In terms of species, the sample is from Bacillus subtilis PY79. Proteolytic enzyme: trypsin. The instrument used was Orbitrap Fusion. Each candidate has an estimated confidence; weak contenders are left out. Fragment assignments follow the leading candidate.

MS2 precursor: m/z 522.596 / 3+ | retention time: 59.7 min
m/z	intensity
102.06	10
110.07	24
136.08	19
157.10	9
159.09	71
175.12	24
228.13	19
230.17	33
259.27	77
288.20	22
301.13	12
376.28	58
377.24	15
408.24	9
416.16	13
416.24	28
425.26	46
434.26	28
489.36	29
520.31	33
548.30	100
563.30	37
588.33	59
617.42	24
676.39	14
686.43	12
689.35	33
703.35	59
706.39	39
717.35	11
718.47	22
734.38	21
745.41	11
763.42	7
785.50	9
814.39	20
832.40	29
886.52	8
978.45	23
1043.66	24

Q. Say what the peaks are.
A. 175.12 y1 +R; 288.20 y2 +L; 425.26 y3 +H; 588.33 y4 +Y; 703.35 y5 +D; 832.40 y6 +E; 377.24 b1 +[+229.1629]-F; 434.26 b2 +G; 548.30 b3 +N; 734.38 b4 +W; 978.45 b6 +ED; 408.24 y3-NH3; 814.39 y6-H2O; 520.31 a3; 706.39 a4; 301.13 int NW; 416.16 int DYH; 102.06 E immonium; 110.07 H immonium; 136.08 Y immonium; 159.09 W immonium; 230.17 intact tag

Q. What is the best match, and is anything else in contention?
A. [+229.1629]-FGNWEDYHLR
Probability correct: 0.99

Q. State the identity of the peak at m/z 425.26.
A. Peak m/z 425.26 -> y3: the last 3 residues (HLR), charge 1+.

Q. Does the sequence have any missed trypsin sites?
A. No missed cleavages.

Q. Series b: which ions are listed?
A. b1, b2, b3, b4 and b6.